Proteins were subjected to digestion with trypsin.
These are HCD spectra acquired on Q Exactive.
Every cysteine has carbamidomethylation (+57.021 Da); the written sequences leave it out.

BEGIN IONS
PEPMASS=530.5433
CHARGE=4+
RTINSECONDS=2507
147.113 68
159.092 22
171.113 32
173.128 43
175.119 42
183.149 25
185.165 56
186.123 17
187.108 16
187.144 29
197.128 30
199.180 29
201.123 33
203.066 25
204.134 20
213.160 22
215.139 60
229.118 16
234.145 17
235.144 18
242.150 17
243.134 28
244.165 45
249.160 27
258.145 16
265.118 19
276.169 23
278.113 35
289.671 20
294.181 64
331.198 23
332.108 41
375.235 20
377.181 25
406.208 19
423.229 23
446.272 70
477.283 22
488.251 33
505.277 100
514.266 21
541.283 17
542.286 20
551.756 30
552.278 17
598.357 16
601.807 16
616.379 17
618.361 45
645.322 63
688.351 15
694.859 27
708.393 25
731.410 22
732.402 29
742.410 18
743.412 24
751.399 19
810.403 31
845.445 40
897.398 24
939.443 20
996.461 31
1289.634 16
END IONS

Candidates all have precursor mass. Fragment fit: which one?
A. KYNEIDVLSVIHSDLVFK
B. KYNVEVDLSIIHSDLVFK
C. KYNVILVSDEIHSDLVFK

Answer: C

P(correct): 0.99
Marked peaks: b4 (505.277); y1 (147.113); y2 (294.181); y11^2 (645.322); b5 (618.361); internal-SDE (332.108); y7 (845.445); b4-NH3 (488.251); y3^2 (197.128); y12^2 (694.859); internal-YNV (377.181); y6 (708.393); y7^2 (423.229); y2-H2O (276.169); a4 (477.283); y13^2 (751.399); b3 (406.208); y11 (1289.634); y10^2 (601.807)